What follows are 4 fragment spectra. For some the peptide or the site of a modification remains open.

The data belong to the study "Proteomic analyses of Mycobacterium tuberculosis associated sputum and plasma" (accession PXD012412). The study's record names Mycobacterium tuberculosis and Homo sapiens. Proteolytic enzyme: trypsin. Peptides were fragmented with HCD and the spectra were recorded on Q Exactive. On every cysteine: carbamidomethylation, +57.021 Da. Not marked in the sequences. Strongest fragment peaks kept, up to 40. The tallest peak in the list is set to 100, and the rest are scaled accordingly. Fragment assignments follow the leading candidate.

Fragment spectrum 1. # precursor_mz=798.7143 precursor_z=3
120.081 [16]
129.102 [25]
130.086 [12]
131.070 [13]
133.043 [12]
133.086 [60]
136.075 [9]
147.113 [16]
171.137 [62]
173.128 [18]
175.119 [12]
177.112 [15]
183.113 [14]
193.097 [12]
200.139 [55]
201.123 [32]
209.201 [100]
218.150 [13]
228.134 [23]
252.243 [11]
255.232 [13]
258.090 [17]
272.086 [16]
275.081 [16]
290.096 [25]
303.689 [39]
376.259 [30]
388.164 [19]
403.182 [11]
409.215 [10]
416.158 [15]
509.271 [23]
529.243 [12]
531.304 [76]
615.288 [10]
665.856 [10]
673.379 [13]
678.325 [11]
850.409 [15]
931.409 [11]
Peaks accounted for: 147.11 y1 +K | 218.15 y2 +A | 678.33 y6 | 850.41 y8 +TA | 388.16 b3 +LCN | 129.10 y1-H2O | 130.09 y1-NH3 | 200.14 y2-H2O | 201.12 y2-NH3 | 133.04 Imm-C(cam)
Peptide call: LCNIPCSALLSSDITASVNCAK
How sure: 0.60

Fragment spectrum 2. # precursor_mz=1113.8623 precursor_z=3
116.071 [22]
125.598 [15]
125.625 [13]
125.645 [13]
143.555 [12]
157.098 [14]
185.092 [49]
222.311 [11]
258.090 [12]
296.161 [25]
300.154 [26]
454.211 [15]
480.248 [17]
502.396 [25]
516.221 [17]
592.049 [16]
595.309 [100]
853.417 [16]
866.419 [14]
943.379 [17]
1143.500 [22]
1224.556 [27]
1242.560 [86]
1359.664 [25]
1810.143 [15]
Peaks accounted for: 116.07 y1 +P | 300.15 y3 +PS | 595.31 y6 +PPT | 1359.66 y14 | 516.22 b4 | 943.38 b8 | 1143.50 b10 +VT | 1242.56 b11 +V | 185.09 y2-H2O | 480.25 y5-H2O | 1224.56 b11-H2O | 258.09 int. PC | 296.16 int. TPP | 454.21 int. VPCP
Peptide call: HYTNPSQDVTVPCPVPSTPPTPSPSTPPTPSP
How sure: 0.90
Formula: C147H223N37O50S | Precursor error: -3.4 ppm | Taxon: Homo sapiens

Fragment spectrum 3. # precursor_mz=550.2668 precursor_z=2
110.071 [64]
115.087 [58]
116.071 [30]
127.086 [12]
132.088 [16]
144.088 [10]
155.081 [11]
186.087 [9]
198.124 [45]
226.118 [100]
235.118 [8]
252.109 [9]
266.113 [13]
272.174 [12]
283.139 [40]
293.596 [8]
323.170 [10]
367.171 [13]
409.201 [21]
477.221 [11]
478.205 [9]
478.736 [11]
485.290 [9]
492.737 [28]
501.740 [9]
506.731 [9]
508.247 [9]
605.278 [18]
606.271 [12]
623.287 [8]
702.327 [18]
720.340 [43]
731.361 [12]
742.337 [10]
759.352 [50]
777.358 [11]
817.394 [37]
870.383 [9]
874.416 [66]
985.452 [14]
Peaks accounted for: nothing assigned
Peptide call: none found

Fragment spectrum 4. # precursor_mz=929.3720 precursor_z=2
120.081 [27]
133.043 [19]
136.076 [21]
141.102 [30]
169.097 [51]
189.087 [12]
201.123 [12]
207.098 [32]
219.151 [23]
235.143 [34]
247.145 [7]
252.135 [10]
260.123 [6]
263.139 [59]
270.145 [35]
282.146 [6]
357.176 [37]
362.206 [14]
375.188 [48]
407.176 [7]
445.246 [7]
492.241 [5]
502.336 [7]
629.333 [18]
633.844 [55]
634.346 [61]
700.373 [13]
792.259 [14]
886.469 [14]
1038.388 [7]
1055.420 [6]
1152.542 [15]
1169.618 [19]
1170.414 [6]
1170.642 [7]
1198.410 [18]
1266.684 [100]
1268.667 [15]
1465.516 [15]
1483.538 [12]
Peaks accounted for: 207.10 y2 +TS | 375.19 y4 +PA | 247.15 b2 +VF | 407.18 b3 +C | 1038.39 b8 | 1198.41 b9 +C | 1483.54 b12 +PST | 189.09 y2-H2O | 260.12 y3-H2O | 357.18 y4-H2O | 219.15 a2 | 252.14 int. TPA-H2O | 270.15 int. TPA | 120.08 Imm-F | 133.04 Imm-C(cam) | 136.08 Imm-Y
Peptide call: VFCCNYGHCPSTPATS
How sure: 0.90
Formula: C77H112N22O26S3 | Precursor error: +0.8 ppm | Taxon: Homo sapiens